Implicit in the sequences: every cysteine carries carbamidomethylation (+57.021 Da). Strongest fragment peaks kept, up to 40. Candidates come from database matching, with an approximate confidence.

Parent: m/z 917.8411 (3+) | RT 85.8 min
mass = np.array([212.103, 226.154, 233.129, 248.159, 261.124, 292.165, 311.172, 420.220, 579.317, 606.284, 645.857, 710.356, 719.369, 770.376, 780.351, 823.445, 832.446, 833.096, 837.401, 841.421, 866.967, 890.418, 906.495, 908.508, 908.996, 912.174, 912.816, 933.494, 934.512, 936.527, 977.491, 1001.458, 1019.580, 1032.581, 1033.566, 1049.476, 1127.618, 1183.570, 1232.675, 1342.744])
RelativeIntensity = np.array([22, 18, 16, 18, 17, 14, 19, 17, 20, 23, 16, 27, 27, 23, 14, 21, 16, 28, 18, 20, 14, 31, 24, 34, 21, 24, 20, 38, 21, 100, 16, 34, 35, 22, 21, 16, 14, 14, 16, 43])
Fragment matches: 226.154 is int(PK), 248.159 is y(2)+, 579.317 is y(5)+, 645.857 is b(12)++, 710.356 is b(7)+, 823.445 is b(8)+, 866.967 is b(16)++, 906.495 is y(8)+, 908.508 is y(16)++, 912.174 is precursor-NH3+++, 936.527 is b(9)+, 1019.580 is y(9)+, 1033.566 is b(10)+, 1127.618 is y(20)++, 1232.675 is y(11)+
Best candidate: AGVNRPDLLPKEQTNVIDLVSMLTK [fairly high, 90%]
Monoisotopic mass: 2750.5001 Da | Mass error: +0.5 ppm | Bond coverage: 11 of 24 | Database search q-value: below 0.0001 | Protein: Thylakoid lumen 15.0 kDa protein (oec?, D8LD75) | Location: 100-124 | Species: Ectocarpus siliculosus | Precursor neutral mass: 2750.501 Da

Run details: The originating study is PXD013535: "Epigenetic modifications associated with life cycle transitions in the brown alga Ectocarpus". The analysed material came from Ectocarpus siliculosus. The sample: strain: Ec32; material: histones from isolated nuclei; extract: acid-extracted histones, SDS-PAGE gel band, protease digest. Enzymatic digestion was performed using trypsin. Instrument: Q Exactive HF-X (fragmentation by HCD).